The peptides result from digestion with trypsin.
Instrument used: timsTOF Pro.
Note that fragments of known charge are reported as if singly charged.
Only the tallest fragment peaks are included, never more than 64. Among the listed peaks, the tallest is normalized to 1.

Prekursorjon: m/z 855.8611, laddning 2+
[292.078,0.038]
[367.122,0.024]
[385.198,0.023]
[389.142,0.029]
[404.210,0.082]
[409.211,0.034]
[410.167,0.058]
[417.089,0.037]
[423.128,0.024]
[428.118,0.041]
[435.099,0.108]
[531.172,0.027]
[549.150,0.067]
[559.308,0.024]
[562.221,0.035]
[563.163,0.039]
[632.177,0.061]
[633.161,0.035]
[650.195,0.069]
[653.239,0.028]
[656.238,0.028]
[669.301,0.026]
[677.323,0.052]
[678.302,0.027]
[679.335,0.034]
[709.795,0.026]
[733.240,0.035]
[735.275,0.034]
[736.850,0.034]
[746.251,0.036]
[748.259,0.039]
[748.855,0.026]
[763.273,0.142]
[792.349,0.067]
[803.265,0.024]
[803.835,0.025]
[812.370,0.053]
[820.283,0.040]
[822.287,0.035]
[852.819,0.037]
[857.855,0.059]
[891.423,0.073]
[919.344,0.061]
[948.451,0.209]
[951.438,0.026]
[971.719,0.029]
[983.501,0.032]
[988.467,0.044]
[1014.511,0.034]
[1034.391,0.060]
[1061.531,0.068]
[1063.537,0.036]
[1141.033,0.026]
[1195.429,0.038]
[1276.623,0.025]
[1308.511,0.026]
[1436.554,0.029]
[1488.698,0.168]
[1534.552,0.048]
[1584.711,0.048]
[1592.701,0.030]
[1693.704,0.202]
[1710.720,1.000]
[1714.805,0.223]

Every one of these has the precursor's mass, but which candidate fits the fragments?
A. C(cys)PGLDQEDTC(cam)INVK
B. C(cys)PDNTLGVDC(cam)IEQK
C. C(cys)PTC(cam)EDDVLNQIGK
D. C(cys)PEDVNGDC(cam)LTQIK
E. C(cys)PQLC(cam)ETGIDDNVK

C(cys)PDNTLGVDC(cam)IEQK, option B.

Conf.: strong, 90%
Marked peaks: 292.078 (a2); 404.210 (y3); 417.089 (b3-H2O); 435.099 (b3); 549.150 (b4); 632.177 (b5-H2O); 633.161 (b5-NH3); 650.195 (b5); 677.323 (y5); 735.275 (a6); 746.251 (b6-NH3); 763.273 (b6); 792.349 (y6); 803.265 (b7-NH3); 820.283 (b7); 891.423 (y7); 948.451 (y8); 1034.391 (b9); 1061.531 (y9); 1276.623 (y11); 1436.554 (b12); 1488.698 (y13); 1710.720 (prec)